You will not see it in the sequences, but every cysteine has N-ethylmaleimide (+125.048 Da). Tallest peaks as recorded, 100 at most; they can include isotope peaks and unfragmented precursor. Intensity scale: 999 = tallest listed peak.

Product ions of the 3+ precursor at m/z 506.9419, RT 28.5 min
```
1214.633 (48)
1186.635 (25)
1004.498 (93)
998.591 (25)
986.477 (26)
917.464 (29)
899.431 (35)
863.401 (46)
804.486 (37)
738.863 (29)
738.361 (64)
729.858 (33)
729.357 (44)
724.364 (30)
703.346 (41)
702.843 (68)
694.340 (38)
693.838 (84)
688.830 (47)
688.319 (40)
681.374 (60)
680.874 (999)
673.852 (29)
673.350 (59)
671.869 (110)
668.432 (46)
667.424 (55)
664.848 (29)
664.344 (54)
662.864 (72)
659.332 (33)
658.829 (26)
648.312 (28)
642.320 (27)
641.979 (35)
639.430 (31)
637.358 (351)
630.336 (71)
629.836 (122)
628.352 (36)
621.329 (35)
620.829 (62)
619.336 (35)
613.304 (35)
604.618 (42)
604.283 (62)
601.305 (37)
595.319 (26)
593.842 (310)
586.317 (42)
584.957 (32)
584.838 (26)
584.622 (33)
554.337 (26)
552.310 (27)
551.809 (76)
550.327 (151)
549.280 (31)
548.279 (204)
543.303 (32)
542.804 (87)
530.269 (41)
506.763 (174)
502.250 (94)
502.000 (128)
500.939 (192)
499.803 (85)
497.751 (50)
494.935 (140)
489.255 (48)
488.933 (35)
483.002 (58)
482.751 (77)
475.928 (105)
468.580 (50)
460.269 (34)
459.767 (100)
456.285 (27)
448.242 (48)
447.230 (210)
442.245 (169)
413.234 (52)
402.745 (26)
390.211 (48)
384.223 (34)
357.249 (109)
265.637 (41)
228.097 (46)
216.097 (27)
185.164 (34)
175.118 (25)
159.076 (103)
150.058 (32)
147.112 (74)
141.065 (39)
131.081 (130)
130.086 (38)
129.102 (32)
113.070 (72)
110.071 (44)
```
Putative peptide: GTSSSTSSRPLTPLK, probability 0.99
PTMs: none | Theoretical neutral mass: 1517.8049 Da | Mass error: -0.7 ppm | Explained intensity: 40% | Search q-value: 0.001 | Protein: SacI homology domain-domain containing protein (FGENESH: predicted gene_7.346, A0A0K3CHX6) | Taxon: Rhodotorula toruloides
Peak annotations: 129.102 y1-H2O, 130.086 y1-NH3, 131.081 a2, 141.065 b2-H2O, 147.112 y1, 159.076 b2, 228.097 b3-H2O, 357.249 y3, 456.285 y8²⁺, 499.803 y9²⁺, 500.939 precursor-H2O³⁺, 550.327 y10²⁺, 584.838 y11-H2O²⁺, 593.842 y11²⁺, 628.352 y12-H2O²⁺, 637.358 y12²⁺, 671.869 y13-H2O²⁺, 680.874 y13²⁺, 681.374 y13²⁺ M+1, 998.591 y9

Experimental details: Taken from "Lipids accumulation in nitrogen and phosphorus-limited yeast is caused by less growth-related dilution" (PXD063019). Species listed for the study: Yarrowia lipolytica and Rhodotorula toruloides. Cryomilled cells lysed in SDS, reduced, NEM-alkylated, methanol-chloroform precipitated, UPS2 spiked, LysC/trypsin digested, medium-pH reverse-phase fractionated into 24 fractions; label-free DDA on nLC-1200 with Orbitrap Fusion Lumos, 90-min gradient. Sample conditions: strain: IFO0880; material: cells; method: label-free data-dependent acquisition, Orbitrap Fusion Lumos. The peptides come from proteins digested with trypsin. Peptide fragmentation: HCD.